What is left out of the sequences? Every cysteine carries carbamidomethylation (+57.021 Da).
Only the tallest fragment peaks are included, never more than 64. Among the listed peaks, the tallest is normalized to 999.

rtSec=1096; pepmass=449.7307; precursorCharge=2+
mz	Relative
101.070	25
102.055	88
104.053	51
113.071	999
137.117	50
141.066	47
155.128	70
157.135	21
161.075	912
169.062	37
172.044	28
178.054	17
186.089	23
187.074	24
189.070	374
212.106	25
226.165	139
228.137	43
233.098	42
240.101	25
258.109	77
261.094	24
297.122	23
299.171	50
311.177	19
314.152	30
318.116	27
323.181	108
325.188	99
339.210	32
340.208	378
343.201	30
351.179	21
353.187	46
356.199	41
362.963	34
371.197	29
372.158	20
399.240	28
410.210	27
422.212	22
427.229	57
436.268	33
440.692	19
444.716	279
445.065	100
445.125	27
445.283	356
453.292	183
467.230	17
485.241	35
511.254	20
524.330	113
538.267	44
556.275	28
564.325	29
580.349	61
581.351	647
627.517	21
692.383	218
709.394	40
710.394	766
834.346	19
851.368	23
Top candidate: GMEGAINAK(+8)
ID confidence: confident, 99%
Alternative assignments: none
Modifications: a heavy SILAC label on K9
Calculated monoisotopic mass: 897.4470 Da
Error: -0.1 ppm
Intensity explained: 63%
Backbone bonds with an ion: 7 of 8
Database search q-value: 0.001
From protein: Isocitrate dehydrogenase [NADP] (icd, P08200)
Position in protein: 379-387
Taxon: Escherichia coli
Neutral mass: 897.447 Da
Ions assigned:
102.055  E immonium
104.053  M immonium
137.117  y1-H2O+
155.128  y1+
161.075  a2+
169.062  int(EG-H2O)
186.089  int(NA)
187.074  int(EG)
189.070  b2+
226.165  y2+
228.137  int(IN)
233.098  int(ME-CO)
240.101  int(EGA-H2O)
258.109  int(EGA)
261.094  int(ME)
299.171  int(AIN)
318.116  b3+
323.181  y3-NH3+
340.208  y3+
356.199  int(GAIN)
371.197  int(EGAI)
436.268  y4-NH3+
453.292  y4+
524.330  y5+
564.325  y6-NH3+
581.351  y6+
692.383  y7-H2O+
710.394  y7+

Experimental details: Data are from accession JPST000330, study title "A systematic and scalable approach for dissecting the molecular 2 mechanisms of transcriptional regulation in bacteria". The specimen is from Escherichia coli. The sample was digested using trypsin. Spectra were acquired by HCD fragmentation; the instrument was LTQ Orbitrap Elite.